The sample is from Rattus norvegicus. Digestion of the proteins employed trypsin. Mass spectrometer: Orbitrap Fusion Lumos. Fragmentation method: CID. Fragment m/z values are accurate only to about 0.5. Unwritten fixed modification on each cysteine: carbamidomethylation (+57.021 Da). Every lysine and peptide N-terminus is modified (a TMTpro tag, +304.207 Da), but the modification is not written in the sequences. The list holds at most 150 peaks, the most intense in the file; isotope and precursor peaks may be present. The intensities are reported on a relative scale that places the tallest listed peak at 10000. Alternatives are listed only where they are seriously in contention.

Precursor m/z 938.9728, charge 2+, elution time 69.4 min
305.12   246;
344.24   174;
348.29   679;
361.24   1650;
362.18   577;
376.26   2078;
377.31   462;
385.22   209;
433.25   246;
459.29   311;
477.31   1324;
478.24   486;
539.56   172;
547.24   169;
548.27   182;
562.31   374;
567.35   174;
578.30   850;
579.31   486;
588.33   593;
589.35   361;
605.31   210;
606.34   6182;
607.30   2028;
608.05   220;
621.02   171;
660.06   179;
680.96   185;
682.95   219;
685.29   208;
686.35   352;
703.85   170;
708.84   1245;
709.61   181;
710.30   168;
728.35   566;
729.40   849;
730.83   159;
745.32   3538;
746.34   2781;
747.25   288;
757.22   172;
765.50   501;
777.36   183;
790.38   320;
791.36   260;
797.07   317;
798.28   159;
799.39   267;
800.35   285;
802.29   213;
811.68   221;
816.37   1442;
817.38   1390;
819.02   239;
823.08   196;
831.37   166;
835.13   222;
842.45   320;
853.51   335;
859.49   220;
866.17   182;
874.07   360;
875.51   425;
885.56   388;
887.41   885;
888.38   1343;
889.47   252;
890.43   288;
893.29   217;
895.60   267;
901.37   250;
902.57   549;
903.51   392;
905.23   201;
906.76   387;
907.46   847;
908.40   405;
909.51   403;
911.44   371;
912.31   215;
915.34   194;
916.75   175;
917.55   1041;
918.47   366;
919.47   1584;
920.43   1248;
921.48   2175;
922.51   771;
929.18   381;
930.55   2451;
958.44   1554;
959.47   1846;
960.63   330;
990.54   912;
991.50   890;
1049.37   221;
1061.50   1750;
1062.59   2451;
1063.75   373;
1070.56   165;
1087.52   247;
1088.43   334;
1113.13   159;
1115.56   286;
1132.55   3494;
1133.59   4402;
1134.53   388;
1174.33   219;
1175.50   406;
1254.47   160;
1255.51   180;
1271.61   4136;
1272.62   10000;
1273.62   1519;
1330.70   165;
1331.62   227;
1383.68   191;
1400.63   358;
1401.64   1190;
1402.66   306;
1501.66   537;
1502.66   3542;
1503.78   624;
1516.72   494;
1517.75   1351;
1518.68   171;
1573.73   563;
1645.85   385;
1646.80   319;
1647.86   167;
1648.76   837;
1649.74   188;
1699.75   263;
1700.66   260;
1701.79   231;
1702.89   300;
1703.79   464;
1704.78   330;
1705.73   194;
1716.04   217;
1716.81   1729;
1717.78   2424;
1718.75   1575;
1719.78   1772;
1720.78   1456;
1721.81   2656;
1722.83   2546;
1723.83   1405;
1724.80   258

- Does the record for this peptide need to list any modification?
  No, none.

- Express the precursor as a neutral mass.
  1875.931 Da, obtained as 2 × (m/z − 1.00728).

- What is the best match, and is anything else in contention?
  ATEPSEAAAPTGEWR
Posterior probability: 0.99
Alternatives: none in contention

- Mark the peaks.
  y2 (361.24) | y4 (547.24) | y6 (745.32) | y7 (816.37) | y8 (887.41) | y9 (958.44) | y10 (1087.52) | y12 (1271.61) | y13 (1400.63) | y14 (1501.66) | b1 (376.26) | b2 (477.31) | b3 (606.34) | b5 (790.38) | b6 (919.47) | b7 (990.54) | b8 (1061.50) | b9 (1132.55) | b11 (1330.70) | b13 (1516.72) | b14 (1702.89) | y6-NH3 (728.35) | y7-NH3 (799.39) | b2-H2O (459.29) | b3-H2O (588.33) | b4-H2O (685.29) | b6-H2O (901.37) | a1 (348.29) | a3 (578.30) | y2 M+1 (362.18) | b1 M+1 (377.31) | b2 M+1 (478.24) | b3 M+1 (607.30)

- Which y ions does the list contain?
  y2, y4, y6, y7, y8, y9, y10, y12, y13 and y14.

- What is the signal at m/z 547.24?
  m/z: 547.24 | Ion: y4 | Description: the last 4 residues (GEWR), charge 1+